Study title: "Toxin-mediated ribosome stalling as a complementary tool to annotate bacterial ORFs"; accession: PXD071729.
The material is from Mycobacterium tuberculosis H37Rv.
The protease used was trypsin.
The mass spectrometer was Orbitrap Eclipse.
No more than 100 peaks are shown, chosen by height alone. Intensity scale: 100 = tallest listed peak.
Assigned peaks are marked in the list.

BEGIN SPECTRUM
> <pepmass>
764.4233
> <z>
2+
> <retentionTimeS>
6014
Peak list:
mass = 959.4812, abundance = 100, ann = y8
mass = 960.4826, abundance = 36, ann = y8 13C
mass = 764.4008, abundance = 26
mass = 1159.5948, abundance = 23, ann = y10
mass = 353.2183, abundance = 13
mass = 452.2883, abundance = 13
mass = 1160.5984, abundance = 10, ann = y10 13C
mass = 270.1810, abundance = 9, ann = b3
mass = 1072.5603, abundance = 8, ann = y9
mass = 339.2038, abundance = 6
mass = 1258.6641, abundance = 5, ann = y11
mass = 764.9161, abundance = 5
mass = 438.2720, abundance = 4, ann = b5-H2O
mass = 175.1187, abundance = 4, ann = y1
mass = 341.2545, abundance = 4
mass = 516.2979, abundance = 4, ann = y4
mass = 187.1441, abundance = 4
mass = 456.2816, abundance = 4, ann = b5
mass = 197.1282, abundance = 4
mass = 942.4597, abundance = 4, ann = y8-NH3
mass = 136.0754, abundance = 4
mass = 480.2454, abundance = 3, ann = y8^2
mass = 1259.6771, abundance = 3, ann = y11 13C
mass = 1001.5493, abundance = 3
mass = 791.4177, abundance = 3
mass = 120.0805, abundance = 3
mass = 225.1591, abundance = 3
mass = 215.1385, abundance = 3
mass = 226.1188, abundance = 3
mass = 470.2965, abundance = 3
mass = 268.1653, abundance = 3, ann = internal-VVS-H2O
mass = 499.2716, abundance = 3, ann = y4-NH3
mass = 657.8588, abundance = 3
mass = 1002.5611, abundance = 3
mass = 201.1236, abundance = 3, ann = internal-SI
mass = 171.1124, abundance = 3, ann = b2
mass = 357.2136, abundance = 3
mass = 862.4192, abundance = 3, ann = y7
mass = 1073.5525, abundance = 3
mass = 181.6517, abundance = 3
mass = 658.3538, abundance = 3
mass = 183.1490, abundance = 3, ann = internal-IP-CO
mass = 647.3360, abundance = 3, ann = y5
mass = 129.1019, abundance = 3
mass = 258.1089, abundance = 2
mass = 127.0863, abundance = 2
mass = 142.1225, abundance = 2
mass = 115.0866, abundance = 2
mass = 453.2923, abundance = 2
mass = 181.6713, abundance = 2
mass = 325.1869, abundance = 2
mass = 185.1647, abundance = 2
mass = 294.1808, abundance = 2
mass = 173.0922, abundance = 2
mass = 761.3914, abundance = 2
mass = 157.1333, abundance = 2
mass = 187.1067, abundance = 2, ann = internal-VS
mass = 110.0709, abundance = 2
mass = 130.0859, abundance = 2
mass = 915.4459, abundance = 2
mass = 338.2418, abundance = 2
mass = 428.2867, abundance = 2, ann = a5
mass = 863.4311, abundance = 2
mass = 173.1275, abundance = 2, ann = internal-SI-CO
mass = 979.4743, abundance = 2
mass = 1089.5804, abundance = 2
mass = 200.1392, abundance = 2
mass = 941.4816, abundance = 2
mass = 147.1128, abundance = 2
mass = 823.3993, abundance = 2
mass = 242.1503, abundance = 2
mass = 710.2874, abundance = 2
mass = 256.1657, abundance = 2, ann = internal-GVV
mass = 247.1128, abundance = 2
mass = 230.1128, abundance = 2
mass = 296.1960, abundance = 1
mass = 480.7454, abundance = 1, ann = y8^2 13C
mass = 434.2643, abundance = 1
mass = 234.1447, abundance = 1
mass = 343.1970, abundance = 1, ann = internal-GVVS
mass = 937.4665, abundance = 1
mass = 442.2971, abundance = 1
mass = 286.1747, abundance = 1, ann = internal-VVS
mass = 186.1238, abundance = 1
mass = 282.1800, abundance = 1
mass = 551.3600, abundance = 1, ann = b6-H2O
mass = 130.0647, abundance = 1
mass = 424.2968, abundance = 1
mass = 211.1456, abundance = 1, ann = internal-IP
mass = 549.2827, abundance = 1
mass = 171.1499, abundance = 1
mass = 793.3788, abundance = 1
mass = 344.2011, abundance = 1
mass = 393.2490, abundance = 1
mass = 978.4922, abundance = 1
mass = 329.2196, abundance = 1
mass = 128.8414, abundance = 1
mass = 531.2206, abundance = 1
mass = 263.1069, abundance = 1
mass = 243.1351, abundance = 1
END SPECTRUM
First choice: LGVVSIPTNMPMIR, confident
Modifications: none; Molecular formula: C67H118N18O18S2; Theoretical neutral mass: 1526.8313 Da; Mass error: +0.5 ppm; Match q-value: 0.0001; Source protein: Protein translocase subunit SecA 1 (secA1, P9WGP5); Position in protein: 388-401; Precursor neutral mass: 1526.832 Da